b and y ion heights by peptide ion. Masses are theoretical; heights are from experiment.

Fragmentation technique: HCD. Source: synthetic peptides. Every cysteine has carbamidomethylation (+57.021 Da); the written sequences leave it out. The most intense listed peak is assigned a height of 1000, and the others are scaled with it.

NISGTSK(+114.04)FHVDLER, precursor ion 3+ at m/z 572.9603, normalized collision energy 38
Masse 175.119 Int. 440 (y1); Masse 228.134 Int. 200 (b2); Masse 304.162 Int. 100 (y2); Masse 384.704 Int. 130 (y6(2+)); Masse 417.246 Int. 530 (y3); Masse 458.238 Int. 40 (y7(2+)); Masse 532.273 Int. 510 (y4); Masse 579.307 Int. 130 (y8(2+))
Masse 622.823 Int. 200 (y9(2+)); Masse 631.341 Int. 580 (y5); Masse 673.347 Int. 140 (y10(2+)); Masse 701.857 Int. 80 (y11(2+)); Masse 745.373 Int. 330 (y12(2+)); Masse 768.400 Int. 1000 (y6); Masse 915.468 Int. 970 (y7); Masse 1157.606 Int. 90 (y8)
Masse 1244.638 Int. 100 (y9)

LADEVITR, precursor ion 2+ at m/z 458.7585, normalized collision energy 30
Masse 175.119 Int. 80 (y1); Masse 185.128 Int. 220 (b2); Masse 276.167 Int. 60 (y2); Masse 300.155 Int. 80 (b3); Masse 389.251 Int. 190 (y3); Masse 429.198 Int. 20 (b4); Masse 488.319 Int. 210 (y4); Masse 528.266 Int. 20 (b5)
Masse 617.362 Int. 240 (y5); Masse 732.389 Int. 1000 (y6); Masse 803.426 Int. 520 (y7)

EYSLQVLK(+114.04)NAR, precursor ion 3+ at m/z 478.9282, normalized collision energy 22
Masse 175.119 Int. 50 (y1); Masse 246.156 Int. 70 (y2); Masse 293.113 Int. 60 (b2); Masse 301.672 Int. 850 (y4(2+)); Masse 358.214 Int. 1000 (y5(2+)); Masse 360.199 Int. 440 (y3); Masse 407.748 Int. 780 (y6(2+)); Masse 471.778 Int. 610 (y7(2+))
Masse 528.320 Int. 420 (y8(2+)); Masse 571.836 Int. 980 (y9(2+)); Masse 602.337 Int. 350 (y4); Masse 621.288 Int. 40 (b5); Masse 653.367 Int. 70 (y10(2+)); Masse 715.421 Int. 230 (y5); Masse 720.356 Int. 50 (b6); Masse 814.489 Int. 200 (y6)
Masse 942.548 Int. 60 (y7)

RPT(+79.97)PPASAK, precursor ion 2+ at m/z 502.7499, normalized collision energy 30
Masse 147.113 Int. 180 (y1); Masse 218.150 Int. 80 (y2); Masse 254.161 Int. 510 (b2); Masse 305.182 Int. 40 (y3); Masse 435.175 Int. 80 (b3); Masse 473.272 Int. 50 (y5); Masse 570.325 Int. 1000 (y6); Masse 700.318 Int. 70 (b6)
Masse 751.339 Int. 60 (y7); Masse 787.350 Int. 50 (b7); Masse 858.387 Int. 70 (b8)

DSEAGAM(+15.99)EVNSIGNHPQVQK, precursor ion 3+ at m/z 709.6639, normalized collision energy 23
Masse 147.113 Int. 29 (y1); Masse 203.066 Int. 88 (b2); Masse 332.109 Int. 206 (b3); Masse 403.146 Int. 177 (b4); Masse 460.167 Int. 29 (b5); Masse 531.205 Int. 59 (b6); Masse 611.320 Int. 59 (y11(2+)); Masse 660.855 Int. 88 (y12(2+))
Masse 725.376 Int. 177 (y13(2+)); Masse 798.894 Int. 294 (y14(2+)); Masse 834.412 Int. 235 (y15(2+)); Masse 862.923 Int. 1000 (y16(2+)); Masse 898.441 Int. 647 (y17(2+)); Masse 962.963 Int. 118 (y18(2+))